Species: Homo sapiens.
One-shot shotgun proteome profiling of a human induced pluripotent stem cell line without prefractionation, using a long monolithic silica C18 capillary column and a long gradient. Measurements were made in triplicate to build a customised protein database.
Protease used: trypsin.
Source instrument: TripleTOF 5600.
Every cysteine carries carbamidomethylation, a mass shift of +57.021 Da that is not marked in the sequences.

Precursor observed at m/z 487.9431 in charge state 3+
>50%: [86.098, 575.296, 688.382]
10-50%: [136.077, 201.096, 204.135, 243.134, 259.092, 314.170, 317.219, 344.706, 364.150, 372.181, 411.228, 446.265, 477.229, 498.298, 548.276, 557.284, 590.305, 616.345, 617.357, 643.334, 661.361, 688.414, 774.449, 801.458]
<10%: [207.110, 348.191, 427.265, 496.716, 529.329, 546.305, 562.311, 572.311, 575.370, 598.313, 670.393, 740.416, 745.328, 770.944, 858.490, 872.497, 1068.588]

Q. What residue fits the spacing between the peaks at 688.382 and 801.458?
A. The spacing comes out at 113.076. That corresponds to leucine or isoleucine (L/I), residue mass 113.084.

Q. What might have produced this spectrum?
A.
1) YAELLAIIEELGK | 99%

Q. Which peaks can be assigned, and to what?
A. y2 204.135, y3 317.219, y4 446.265, y5 575.296, y6 688.382, y7 801.458, y8 872.497, b3 364.150, b4 477.229, b6 661.361, b7 774.449, y5-H2O 557.284, b5-H2O 572.311, b6-H2O 643.334, a2 207.110, int(EL) 243.134, int(EE) 259.092, int(AEL) 314.170, imm. L/I 86.098, imm. Y 136.077

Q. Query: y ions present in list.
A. y2, y3, y4, y5, y6, y7 and y8.

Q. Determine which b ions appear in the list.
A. b3, b4, b6 and b7.